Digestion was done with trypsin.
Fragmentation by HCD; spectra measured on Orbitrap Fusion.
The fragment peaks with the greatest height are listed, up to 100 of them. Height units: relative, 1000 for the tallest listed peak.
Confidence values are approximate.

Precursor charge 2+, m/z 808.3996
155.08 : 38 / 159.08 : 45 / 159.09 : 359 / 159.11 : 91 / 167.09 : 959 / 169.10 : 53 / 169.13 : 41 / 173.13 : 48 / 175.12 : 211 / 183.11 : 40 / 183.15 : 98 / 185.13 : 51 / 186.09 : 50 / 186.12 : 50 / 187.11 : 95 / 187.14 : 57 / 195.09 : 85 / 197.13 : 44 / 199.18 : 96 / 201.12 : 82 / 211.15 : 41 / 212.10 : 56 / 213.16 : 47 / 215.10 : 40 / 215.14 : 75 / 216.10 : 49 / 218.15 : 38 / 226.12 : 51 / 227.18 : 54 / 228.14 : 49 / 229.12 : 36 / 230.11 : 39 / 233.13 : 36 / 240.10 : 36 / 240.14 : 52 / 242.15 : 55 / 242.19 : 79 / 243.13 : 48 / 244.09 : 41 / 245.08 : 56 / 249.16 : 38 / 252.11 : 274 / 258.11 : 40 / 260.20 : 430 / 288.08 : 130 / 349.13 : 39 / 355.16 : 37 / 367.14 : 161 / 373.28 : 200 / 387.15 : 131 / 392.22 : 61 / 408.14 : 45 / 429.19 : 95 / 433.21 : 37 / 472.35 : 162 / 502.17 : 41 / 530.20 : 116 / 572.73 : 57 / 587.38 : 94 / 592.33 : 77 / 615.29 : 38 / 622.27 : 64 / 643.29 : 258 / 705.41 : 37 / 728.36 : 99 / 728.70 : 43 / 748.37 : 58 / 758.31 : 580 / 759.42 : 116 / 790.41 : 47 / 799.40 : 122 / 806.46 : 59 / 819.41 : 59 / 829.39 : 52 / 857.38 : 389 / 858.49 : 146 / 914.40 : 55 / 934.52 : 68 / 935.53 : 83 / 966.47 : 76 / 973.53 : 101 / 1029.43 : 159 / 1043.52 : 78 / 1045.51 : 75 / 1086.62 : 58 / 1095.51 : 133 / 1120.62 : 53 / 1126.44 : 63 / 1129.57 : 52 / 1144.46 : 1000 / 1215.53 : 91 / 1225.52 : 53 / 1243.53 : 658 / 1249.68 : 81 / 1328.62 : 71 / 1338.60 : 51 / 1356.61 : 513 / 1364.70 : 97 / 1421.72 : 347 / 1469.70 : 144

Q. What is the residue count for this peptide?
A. It contains 14 residues.

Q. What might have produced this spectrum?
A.
1) H(cam)GDYLDVGDDVLLK (prob. 0.85)
2) (cam)-HGDYLDVGDDVLLK (prob. 0.05)

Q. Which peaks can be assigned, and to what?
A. 260.20 y2, 373.28 y3, 472.35 y4, 587.38 y5, 759.42 y7, 858.49 y8, 973.53 y9, 1086.62 y10, 1249.68 y11, 1364.70 y12, 1421.72 y13, 252.11 b2, 367.14 b3, 530.20 b4, 643.29 b5, 758.31 b6, 857.38 b7, 429.19 b7(2+), 914.40 b8, 1029.43 b9, 1144.46 b10, 572.73 b10(2+), 1243.53 b11, 622.27 b11(2+), 1356.61 b12, 1469.70 b13, 242.19 y2-H2O, 349.13 b3-H2O, 1126.44 b10-H2O, 1225.52 b11-H2O, 1338.60 b12-H2O, 167.09 a1, 615.29 a5, 829.39 a7, 1215.53 a11, 1328.62 a12, 799.40 prec-H2O(2+), 187.11 DV-CO internal, 199.18 LL-CO internal, 201.12 LD-CO internal, 213.16 VL internal, 215.10 DV internal, 227.18 LL internal, 229.12 LD internal, 288.08 GDD internal, 387.15 DVGD internal

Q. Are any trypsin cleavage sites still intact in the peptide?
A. None.

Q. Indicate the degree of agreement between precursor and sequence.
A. Theoretical m/z = 808.4018, thus error = -2.7 ppm.